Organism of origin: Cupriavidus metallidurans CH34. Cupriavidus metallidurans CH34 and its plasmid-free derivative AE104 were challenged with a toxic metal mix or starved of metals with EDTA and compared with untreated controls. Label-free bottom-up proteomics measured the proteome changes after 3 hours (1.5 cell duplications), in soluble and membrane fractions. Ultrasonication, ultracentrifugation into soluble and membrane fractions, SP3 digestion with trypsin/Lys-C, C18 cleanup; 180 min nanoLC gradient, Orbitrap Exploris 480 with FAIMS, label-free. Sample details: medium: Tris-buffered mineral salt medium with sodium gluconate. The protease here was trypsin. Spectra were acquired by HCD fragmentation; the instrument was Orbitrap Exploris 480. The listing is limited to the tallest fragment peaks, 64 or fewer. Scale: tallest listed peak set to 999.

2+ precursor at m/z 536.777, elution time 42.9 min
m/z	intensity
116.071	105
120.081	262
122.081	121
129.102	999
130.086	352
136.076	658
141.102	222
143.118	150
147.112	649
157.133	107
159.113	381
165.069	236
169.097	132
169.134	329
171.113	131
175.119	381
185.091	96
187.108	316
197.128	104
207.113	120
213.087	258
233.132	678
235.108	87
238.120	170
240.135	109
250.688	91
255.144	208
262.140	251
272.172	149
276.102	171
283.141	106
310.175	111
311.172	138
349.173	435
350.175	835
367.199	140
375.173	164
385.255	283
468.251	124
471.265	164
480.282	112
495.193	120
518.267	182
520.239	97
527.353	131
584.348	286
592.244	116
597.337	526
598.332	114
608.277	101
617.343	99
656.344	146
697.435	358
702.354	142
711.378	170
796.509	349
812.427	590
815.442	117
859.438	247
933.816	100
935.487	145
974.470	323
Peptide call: M(ox)ITNPDLPR
Confidence in the match: 0.99
PTMs: oxidation on M1 | Molecular formula: C45H77N13O15S | Calculated monoisotopic mass: 1071.5383 Da | Matched intensity: 20% | Bond coverage: 6 of 8 | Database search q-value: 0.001 | Protein's organism: Cupriavidus metallidurans | Order not shown by the fragments: M1-I2, P5-D6
Marked peaks:
ion	m/z
y1 +R	175.12
y2 +P	272.17
y3 +L	385.26
y5 +PD	597.34
y6 +N	711.38
y7 +T	812.43
y2-NH3	255.14
b2-CH4SO	197.13
a2	233.13